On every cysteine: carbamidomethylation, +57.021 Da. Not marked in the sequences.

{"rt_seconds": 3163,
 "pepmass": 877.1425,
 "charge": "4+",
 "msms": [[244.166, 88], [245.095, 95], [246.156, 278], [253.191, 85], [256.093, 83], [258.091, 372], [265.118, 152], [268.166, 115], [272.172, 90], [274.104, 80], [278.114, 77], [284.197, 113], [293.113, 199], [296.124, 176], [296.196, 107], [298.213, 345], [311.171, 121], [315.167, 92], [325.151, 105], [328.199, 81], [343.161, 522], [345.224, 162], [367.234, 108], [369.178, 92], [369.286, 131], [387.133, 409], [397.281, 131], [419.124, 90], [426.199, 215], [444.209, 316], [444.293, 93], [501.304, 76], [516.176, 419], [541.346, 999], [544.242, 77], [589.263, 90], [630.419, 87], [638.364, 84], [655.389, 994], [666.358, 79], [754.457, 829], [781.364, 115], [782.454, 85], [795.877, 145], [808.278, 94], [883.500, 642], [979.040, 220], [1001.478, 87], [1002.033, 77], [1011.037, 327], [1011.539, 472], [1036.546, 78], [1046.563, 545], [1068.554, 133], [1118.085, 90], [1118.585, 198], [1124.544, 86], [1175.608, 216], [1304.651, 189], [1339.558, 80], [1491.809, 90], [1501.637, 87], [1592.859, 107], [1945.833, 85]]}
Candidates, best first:
1. NDLTYAENFLHM[Oxidation]M[Oxidation]FANPCEEYEVNPVVAR | 0.90
Theoretical neutral mass: 3504.5425 Da
Precursor mass error: -0.4 ppm
Matched intensity: 66%
Bonds covered: 13 of 28
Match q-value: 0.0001
Organism: Aliivibrio salmonicida
Observed mass: 3504.541 Da
Residues whose order the peaks leave open: N1-L3, Y5-N16, P17-C18, A28-R29
Fragment ions:
- y2, 246.156
- y3, 345.224
- y4, 444.293
- y5, 541.346
- y6, 655.389
- y6(2+), 328.199
- y7, 754.457
- y8, 883.500
- y9, 1046.563
- y10, 1175.608
- y11, 1304.651
- y13(2+), 781.364
- b3, 343.161
- b4, 444.209
- y6-NH3, 638.364
- b3-H2O, 325.151
- b4-H2O, 426.199
- b5-H2O, 589.263
- a3, 315.167
- internal PC, 258.091
- internal TY, 265.118
- internal EY, 293.113
- internal PVV, 296.196
- internal VNP, 311.171
- internal PVVA, 367.234
- internal PCE, 387.133
- internal CEE, 419.124
- internal PCEE, 516.176
- internal PCEEYE, 808.278

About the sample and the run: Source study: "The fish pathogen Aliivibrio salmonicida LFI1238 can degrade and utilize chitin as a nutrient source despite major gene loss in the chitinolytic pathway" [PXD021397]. The sample was obtained from Aliivibrio salmonicida LFI1238. Experimental condition: strain: LFI1238; medium: minimal medium with 1% beta-chitin as sole carbon source; time: mid-exponential phase. Digestion protease: trypsin. Tandem mass spectra were obtained on Q Exactive by means of HCD fragmentation.